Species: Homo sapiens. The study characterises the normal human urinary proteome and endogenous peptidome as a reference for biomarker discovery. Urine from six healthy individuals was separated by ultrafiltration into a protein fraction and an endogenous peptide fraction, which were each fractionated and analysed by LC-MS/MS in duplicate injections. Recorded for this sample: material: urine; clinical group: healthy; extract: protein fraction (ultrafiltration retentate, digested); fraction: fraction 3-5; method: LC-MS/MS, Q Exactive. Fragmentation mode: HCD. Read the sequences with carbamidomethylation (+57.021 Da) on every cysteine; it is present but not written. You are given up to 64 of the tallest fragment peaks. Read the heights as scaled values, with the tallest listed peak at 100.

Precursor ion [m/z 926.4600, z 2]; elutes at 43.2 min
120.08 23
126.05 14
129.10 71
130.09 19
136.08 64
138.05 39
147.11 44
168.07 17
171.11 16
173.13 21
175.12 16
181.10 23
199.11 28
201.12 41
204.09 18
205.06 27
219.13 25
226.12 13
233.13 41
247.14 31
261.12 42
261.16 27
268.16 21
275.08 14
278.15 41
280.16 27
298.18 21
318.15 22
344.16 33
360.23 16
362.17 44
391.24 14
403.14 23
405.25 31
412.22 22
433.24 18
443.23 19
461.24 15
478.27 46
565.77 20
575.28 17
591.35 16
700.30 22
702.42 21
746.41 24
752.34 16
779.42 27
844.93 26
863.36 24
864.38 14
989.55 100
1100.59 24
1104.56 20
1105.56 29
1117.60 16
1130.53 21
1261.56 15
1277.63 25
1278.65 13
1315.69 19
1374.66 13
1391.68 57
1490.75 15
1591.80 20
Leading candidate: YPTVNCQPLGMISLMK
Reliability: 0.99
Modified residues: only the fixed ones
Precursor mass error: -2.1 ppm
Matched intensity: 72%
Cleavages seen: 14 of 15
Source protein: Kininogen-1 (KNG1, P01042)
Residues: 365-380
Protein's organism: Homo sapiens
Observed mass: 1850.905 Da
Peak identities: y1-H2O+ = 129.10; y1-NH3+ = 130.09; imm(Y) = 136.08; y1+ = 147.11; internal LG = 171.11; internal TV-CO = 173.13; internal PT-H2O = 181.10; internal PT = 199.11; internal TV = 201.12; internal QP = 226.12; a2+ = 233.13; b2+ = 261.12; internal PLG = 268.16; internal NC = 275.08; y2+ = 278.15; internal PTV-H2O = 280.16; internal PTV = 298.18; b3-H2O+ = 344.16; b3+ = 362.17; y3+ = 391.24; internal NCQ = 403.14; internal PTVN = 412.22; a4+ = 433.24; b4-H2O+ = 443.23; b4+ = 461.24; y4+ = 478.27; b5+ = 575.28; y5+ = 591.35; internal PTVNCQ = 700.30; y7+ = 779.42; y15++ = 844.93; b7+ = 863.36; y9+ = 989.55; y10-NH3+ = 1100.59; y10+ = 1117.60; b10+ = 1130.53; b11+ = 1261.56; y11+ = 1277.63; b12+ = 1374.66; y12+ = 1391.68; y13+ = 1490.75; y14+ = 1591.80